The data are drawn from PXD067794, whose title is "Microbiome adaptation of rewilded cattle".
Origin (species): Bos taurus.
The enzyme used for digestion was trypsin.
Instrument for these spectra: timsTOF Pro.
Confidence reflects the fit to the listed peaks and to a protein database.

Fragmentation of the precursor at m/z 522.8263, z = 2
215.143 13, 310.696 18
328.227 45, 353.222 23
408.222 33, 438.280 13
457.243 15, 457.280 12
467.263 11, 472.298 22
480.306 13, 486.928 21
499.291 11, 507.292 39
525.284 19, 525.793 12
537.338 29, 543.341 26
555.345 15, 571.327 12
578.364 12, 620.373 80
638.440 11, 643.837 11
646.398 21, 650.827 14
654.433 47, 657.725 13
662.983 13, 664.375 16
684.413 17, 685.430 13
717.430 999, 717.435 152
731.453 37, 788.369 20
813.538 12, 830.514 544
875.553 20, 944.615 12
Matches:
* TILPLVNFK (0.99)
Modifications: none
Molecular formula: C51H85N11O12
Monoisotopic mass: 1043.6379 Da
Error: +0.1 ppm
Share of listed intensity explained: 73%
Protein: 1-phosphatidylinositol 4,5-bisphosphate phosphodiesterase gamma (PLCG2, A0AAA9S613)
Organism: Bos taurus
Neutral mass: 1043.638 Da
Order not shown by the fragments: N7-K9
What each peak is: b2 at 215.143, y5(2+) at 310.696, b3 at 328.227, y3 at 408.222, y8(2+) at 472.298, y4 at 507.292, internal PLVNF at 571.327, y5 at 620.373, y6 at 717.430, y7 at 830.514